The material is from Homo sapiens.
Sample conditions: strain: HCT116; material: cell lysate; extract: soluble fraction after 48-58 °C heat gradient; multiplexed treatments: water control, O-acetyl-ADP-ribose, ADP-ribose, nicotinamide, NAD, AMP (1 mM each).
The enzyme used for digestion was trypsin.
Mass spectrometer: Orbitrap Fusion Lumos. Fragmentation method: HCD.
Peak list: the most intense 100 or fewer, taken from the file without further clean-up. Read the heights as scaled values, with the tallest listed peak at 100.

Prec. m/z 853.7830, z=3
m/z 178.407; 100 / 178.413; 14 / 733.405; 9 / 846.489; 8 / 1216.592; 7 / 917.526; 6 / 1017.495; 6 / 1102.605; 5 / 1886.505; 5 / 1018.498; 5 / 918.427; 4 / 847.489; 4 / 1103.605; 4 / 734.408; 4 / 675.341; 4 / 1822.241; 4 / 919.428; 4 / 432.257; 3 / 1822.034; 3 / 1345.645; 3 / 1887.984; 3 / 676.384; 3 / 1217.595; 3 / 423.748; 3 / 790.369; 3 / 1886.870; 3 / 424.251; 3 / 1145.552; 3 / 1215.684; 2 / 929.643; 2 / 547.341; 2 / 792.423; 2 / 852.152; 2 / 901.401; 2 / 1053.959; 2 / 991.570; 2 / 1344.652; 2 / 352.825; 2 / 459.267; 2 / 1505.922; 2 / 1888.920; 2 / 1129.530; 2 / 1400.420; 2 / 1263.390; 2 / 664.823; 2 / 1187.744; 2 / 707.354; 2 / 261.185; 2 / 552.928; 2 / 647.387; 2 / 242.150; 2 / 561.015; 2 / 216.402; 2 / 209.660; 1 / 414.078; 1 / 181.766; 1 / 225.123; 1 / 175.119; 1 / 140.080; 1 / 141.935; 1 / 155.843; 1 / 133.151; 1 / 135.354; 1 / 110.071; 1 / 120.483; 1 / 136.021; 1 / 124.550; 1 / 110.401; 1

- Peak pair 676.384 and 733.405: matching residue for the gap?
  The gap equals 57.021 and corresponds to glycine (G), which has a residue mass of 57.021.

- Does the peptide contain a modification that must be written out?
  Yes, the following: a TMTpro tag on the N-terminus.

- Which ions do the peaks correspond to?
  175.119 is y1 +R, 432.257 is y4 +GLS, 675.341 is y6 +NE, 790.369 is y7 +D, 918.427 is y8 +Q, 1017.495 is y9 +V, 1145.552 is y10 +Q, 1216.592 is y11 +A, 1344.652 is y12 +Q, 547.341 is b2 +[+304.2071]-EL, 676.384 is b3 +E, 733.405 is b4 +G, 846.489 is b5 +L, 917.526 is b6 +A, 1102.605 is b8 +GQ, 1215.684 is b9 +L, 901.401 is y8-NH3, 242.150 is internal GLA, 133.151 is reporter ion, 734.408 is b4 isotope, 847.489 is b5 isotope, 919.428 is y8 isotope, 1018.498 is y9 isotope, 1103.605 is b8 isotope, 1217.595 is y11 isotope

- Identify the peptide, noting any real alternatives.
  [+304.2071]-ELEGLAGQLQAQVQDNEGLSR
Confidence: very high

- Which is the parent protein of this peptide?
  Golgin subfamily A member 2 (GOLGA2, Q08379), residues 475 to 495.

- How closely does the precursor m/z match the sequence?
  Referenced to the computed m/z of 853.7826, the error is +0.4 ppm.